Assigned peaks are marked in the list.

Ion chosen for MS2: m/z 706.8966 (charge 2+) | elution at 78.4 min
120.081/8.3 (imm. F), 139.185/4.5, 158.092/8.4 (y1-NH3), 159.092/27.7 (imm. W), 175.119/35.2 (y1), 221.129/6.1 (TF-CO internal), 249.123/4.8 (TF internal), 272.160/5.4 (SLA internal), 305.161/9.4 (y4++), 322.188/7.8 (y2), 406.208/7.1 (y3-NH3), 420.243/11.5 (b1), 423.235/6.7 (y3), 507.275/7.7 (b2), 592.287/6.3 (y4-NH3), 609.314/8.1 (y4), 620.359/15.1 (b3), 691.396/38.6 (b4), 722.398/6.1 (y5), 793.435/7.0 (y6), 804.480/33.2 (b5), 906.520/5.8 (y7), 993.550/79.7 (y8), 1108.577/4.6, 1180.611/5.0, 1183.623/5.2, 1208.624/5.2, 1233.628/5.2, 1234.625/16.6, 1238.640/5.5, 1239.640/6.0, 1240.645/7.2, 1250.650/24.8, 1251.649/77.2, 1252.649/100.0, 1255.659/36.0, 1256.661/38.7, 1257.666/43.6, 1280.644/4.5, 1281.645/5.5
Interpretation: (tmtpro)-DSLALWTFR - firm, 99%
PTMs: a TMTpro tag on the N-terminus; Chemical formula: C60[13C]7H102N14[15N]2O17; Precursor error: +0.1 ppm; Matched intensity: 47%; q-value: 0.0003; Organism: Homo sapiens; Stretches of unproven order: none

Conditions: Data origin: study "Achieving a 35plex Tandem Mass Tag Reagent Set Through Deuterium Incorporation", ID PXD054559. Taxon: Homo sapiens. Sample details: material: cells. Enzymatic digestion was performed using trypsin. The fragments were produced by HCD.